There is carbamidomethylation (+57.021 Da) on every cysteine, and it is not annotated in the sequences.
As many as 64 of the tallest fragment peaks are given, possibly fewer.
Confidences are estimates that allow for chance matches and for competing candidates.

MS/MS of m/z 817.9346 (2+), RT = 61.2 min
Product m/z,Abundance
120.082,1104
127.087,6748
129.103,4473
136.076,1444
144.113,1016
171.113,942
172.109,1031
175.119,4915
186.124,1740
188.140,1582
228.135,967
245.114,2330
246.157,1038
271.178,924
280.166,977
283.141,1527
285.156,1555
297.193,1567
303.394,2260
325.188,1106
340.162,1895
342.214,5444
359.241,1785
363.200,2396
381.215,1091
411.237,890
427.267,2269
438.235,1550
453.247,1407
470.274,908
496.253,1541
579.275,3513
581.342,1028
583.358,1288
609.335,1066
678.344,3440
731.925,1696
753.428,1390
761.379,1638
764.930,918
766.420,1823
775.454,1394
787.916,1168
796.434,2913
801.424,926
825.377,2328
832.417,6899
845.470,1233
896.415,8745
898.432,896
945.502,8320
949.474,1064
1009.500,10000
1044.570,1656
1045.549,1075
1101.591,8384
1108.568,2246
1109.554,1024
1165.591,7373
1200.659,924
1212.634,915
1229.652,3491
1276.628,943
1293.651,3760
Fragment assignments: no ion series assigned
First choice: no reliable match
Measured neutral mass: 1633.855 Da

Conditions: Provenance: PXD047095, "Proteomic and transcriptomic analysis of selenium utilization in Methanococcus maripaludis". Species sampled: Methanococcus maripaludis. The study asks which genes and proteins of the methanogenic archaeon Methanococcus maripaludis respond to selenium supply. Five replicate cultures grown with selenite (culture 0) were serially passaged eight times in selenium-free medium (cultures 1 to 8), and the proteome and transcriptome of selenium-adequate and selenium-depleted cells were compared. Selenium sources and putative transporter mutants were further tested with a reporter strain. Sample details: strain: JJ (DSM 2067); genome: CP026606; material: cells; medium: McSe medium. Protease used: trypsin. Instrument: Q Exactive; fragmentation: HCD.